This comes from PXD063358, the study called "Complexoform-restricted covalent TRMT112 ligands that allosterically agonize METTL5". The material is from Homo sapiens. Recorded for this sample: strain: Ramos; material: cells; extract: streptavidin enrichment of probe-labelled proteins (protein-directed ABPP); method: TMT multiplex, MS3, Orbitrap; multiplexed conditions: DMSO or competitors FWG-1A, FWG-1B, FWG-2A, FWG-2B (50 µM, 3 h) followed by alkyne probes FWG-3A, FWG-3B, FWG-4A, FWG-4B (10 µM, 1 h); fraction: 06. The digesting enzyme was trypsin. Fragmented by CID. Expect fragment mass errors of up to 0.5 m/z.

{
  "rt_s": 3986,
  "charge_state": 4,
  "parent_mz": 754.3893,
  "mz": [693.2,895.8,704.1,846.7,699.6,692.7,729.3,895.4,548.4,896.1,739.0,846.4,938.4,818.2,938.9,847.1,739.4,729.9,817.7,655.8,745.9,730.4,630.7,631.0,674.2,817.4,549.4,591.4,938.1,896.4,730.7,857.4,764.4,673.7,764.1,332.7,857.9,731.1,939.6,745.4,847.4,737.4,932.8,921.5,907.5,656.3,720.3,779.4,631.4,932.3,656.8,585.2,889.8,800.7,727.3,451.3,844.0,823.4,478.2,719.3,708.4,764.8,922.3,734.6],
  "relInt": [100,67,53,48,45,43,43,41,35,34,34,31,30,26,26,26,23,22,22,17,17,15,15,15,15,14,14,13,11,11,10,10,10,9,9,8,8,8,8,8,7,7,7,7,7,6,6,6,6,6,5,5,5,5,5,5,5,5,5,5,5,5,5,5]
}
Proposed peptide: TTQFSC[Carbamidomethyl]TLGEK[TMTpro]FEETTADGRK[TMTpro]
Confidence: 99%
Modified residues: carbamidomethylation on C6, a TMTpro tag on K11 and a TMTpro tag on K21; Precursor error: -1.0 ppm; Explained intensity: 29%; Backbone bonds with an ion: 11 of 20; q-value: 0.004; From protein: Fatty acid-binding protein 5 (FABP5, Q01469); Protein positions: 62-82; Observed mass: 3013.528 Da; Residues whose order the peaks leave open: T7-L8, G9-E10, E14-R20
Fragment annotation: 451.3 is y1; 591.4 is y8^2+; 655.8 is y9^2+; 729.3 is y10^2+; 631.0 is y11^3+; 692.7 is y13^3+; 764.4 is y15^3+; 817.7 is y16^3+; 846.7 is y17^3+; 895.8 is y18^3+; 938.4 is y19^3+; 478.2 is b4; 921.5 is b8-H2O